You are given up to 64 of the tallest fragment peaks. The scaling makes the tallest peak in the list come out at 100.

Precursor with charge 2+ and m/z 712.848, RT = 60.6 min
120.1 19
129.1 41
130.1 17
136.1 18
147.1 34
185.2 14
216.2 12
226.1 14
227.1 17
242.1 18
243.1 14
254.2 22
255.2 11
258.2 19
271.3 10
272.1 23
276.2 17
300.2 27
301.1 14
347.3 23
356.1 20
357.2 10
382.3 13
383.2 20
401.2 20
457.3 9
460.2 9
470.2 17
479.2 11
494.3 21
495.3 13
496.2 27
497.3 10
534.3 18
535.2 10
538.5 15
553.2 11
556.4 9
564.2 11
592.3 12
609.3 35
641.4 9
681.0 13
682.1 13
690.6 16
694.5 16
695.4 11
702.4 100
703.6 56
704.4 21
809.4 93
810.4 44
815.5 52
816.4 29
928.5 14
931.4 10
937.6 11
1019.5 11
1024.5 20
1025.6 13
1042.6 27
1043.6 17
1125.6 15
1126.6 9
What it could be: {"C(nem)ATSKPAFFAEK": "confident"}
Modified residues: N-ethylmaleimide on C1; Molecular formula: C65H97N15O19S; Explained intensity: 39%; Bonds covered: 9 of 11; Source protein: Annexin A1 (ANXA1, P04083); Residues: 270-281; Taxon: Homo sapiens; Neutral mass: 1423.681 Da
Peaks accounted for:
- 809.4: y7
- 810.4: y7 iso1
- 129.1: y1-H2O
- 147.1: y1
- 300.2: b2
- 272.1: a2
- 347.3: y3
- 494.3: y4
- 1024.5: y9
- 383.2: b3-H2O
- 401.2: b3
- 120.1: immonium F
- 258.2: y2-H2O
- 470.2: b4-H2O
- 276.2: y2
- 1125.6: y10
- 1025.6: y9 iso1
- 937.6: y8
- 931.4: b8
- 1126.6: y10 iso1
- 460.2: a4
- 641.4: y5

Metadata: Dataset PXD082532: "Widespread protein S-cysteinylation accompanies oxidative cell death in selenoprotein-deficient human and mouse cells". The study's record names Homo sapiens and Mus musculus. Sample details: extract: in-gel tryptic digest. Enzyme used for proteolysis: trypsin. Instrument = Orbitrap Fusion Lumos; fragmentation = HCD. Fragment tolerance: 0.5 m/z.